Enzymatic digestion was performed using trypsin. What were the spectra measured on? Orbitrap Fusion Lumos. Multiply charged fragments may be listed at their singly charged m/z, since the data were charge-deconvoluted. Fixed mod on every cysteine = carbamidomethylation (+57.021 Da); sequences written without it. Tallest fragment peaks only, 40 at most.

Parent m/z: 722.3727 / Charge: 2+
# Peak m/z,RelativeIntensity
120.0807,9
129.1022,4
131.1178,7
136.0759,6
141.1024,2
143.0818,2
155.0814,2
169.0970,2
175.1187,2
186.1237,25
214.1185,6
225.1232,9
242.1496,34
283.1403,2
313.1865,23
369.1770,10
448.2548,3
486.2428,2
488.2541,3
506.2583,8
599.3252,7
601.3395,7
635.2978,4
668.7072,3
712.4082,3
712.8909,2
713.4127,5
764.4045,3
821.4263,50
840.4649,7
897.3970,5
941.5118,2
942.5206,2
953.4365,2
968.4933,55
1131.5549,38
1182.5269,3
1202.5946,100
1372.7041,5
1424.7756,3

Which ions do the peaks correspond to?
y1 +R = 175.1187, y4 +NQA = 488.2541, y5 +L = 601.3395, y6 +Y = 764.4045, y7 +G = 821.4263, y8 +F = 968.4933, y9 +Y = 1131.5549, y10 +A = 1202.5946, b2 +LQ = 242.1496, b3 +A = 313.1865, b2-NH3 = 225.1232, imm. F = 120.0807, imm. Y = 136.0759

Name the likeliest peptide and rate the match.
#1 LQAYFGYLNQAR - 99%